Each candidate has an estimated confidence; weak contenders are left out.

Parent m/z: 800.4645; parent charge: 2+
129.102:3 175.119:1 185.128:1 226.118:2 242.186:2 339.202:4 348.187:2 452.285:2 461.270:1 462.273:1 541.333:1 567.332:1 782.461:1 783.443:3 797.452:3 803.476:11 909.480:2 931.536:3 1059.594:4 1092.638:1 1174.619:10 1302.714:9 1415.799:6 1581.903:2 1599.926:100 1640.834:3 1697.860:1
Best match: ALLKDQQPGTFLLR, near certain, 99%
Chemical formula: C73H122N20O20
Theoretical neutral mass: 1598.9144 Da
Error: +0.0 ppm
Bond coverage: 7 of 13
Protein match: Signal transducer and activator of transcription 1 (Stat1, P42225)
Protein's organism: Mus musculus
Measured neutral mass: 1598.914 Da
Order not fixed by the main ion series: A1-L2, P8-L13
Interpreted peaks: 1599.926 (p), 803.476 (y7), 1174.619 (y10), 1302.714 (y11), 1415.799 (y12), 1059.594 (y9), 797.452 (b7), 931.536 (y8), 185.128 (b2), 541.333 (b5), 175.119 (y1)

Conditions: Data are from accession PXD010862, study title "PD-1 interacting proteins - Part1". This sample is of Mus musculus origin. The study identifies proteins interacting with the coinhibitory receptor PD-1 in primary mouse CD4+ effector T cells by affinity purification of endogenously Twin-Strep-tagged PD-1 followed by mass spectrometry. Cells from PD-1-OST knock-in mice and from wild-type control mice were left unstimulated or treated with pervanadate for 2, 5 or 15 min, in three independent biological replicates. Experimental condition: material: CD4+ effector T cells; extract: Strep-Tactin affinity purification of PD-1 complexes. Proteolysis was carried out with trypsin. Recorded on Orbitrap Fusion Lumos. Fragment m/z values are singly charged equivalents where a charge could be assigned, and as recorded otherwise.